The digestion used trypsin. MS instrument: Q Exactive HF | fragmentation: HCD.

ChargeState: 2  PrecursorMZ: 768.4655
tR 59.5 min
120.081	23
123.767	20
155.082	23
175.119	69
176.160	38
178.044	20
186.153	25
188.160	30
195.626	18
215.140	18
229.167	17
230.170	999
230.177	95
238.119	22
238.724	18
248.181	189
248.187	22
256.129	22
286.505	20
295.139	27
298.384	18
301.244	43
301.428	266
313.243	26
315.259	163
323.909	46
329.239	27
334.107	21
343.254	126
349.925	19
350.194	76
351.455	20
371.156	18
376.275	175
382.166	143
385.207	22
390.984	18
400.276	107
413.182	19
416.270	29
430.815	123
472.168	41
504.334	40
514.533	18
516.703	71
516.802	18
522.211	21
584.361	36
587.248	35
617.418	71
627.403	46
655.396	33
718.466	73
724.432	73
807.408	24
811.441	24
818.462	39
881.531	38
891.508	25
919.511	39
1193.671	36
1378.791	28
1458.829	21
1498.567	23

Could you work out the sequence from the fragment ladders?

With a charge of 2+, the precursor at m/z 768.4655 amounts to 1534.916 Da as a neutral molecule.

y series (read from the C-terminus; start 19.018, water plus a proton):
y1 376.275: +357.257 = K(+229.16)
y2 504.334: +128.059 = Q
y3 617.418: +113.084 = L/I
y4 718.466: +101.048 = T
y5 881.531: +163.065 = Y
y? 1193.671: +312.140 = a stretch of undetermined residues
End of the y ladder to MH+: 342.25 = L/I with the terminal +229.16

We read the b series from the N-terminus, starting from a proton (1.007):
b1 343.254: +342.247 = L/I with the terminal +229.16
b2 400.276: +57.022 = G
b4 584.361: +184.085 = a gap, perhaps P + S
b5 655.396: +71.035 = A
b6 818.462: +163.066 = Y
b7 919.511: +101.049 = T
From the last b ion to the whole peptide (MH+, less water): 598.40 = a stretch of undetermined residues

Result: (tmt)-LG[184.085]AYTLQK(tmt), incomplete where a mass is shown. Read L as L or I.

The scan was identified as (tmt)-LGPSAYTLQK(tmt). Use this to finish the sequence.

184.085 = PS (calculated 184.085)
Whole peptide: calculated 1534.912 Da, measured 1534.916.

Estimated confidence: confident, 99%
Annotated peaks:
intact tag: 230.170
y1+: 376.275
a1+: 315.259
b1+: 343.254
b2+: 400.276
y4+: 718.466
y3+: 617.418
a5+: 627.403
y2+: 504.334
b6+: 818.462
b7+: 919.511
y5+: 881.531
y9+: 1193.671
b4+: 584.361
b5+: 655.396
a7+: 891.508
internal PSA: 256.129
internal PSA-H2O: 238.119